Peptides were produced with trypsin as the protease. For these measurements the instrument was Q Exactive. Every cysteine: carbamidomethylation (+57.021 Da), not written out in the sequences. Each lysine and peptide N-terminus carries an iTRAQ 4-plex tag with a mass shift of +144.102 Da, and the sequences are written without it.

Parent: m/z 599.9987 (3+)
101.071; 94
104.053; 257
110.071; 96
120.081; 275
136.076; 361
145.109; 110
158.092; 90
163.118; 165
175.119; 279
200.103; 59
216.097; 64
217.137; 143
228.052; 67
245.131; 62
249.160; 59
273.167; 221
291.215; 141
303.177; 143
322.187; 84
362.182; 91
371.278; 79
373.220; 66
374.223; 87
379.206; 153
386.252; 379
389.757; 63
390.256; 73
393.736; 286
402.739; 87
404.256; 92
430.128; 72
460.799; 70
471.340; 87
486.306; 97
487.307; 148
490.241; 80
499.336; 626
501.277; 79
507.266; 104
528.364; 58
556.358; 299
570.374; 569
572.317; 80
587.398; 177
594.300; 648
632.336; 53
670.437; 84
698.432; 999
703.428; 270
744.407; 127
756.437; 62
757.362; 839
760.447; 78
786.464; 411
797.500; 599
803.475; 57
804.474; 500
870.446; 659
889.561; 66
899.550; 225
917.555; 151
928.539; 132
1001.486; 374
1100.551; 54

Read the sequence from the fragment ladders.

The uncharged mass of the precursor at m/z 599.9987 (3+) is 1796.974 Da.

y ions, from the C-terminus, starting at water plus a proton (19.018):
y1 175.119: +156.101 = R
y2 322.187: +147.068 = F
y3 379.206: +57.019 = G
y4 507.266: +128.060 = Q
y5 594.300: +87.034 = S
y6 757.362: +163.062 = Y
y7 870.446: +113.084 = L/I
y8 1001.486: +131.040 = M
y9 1100.551: +99.065 = V
From the end of the y ladder to the whole peptide (MH+): 697.43 = an unresolved gap

b fragments, read from the N-terminus, starting with one proton (1.007):
b1 273.167: +272.160 = Q with the terminal +144.10
b2 386.252: +113.085 = L/I
b3 499.336: +113.084 = L/I
b4 570.374: +71.038 = A
b5 698.432: +128.058 = Q
b6 797.500: +99.068 = V
b7 928.539: +131.039 = M

The peptide QLIAQVMLYSQGFR is the match, with a theoretical mass of 1796.973 Da. The ladders do not distinguish L from I.

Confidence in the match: 0.99
Ions assigned: imm. Q (101.071); imm. M (104.053); imm. F (120.081); imm. Y (136.076); whole tag (145.109); y1-NH3 (158.092); y1 (175.119); int AQ (200.103); int SQ (216.097); int ML-CO (217.137); int ML (245.131); b1 (273.167); y2 (322.187); y3-NH3 (362.182); y3 (379.206); b2 (386.252); a3 (471.340); y4-NH3 (490.241); b3 (499.336); y4 (507.266); b4 (570.374); y5 (594.300); a5 (670.437); b5 (698.432); y6 (757.362); b6 (797.500); y7 (870.446); b7 (928.539); y8 (1001.486); y9 (1100.551)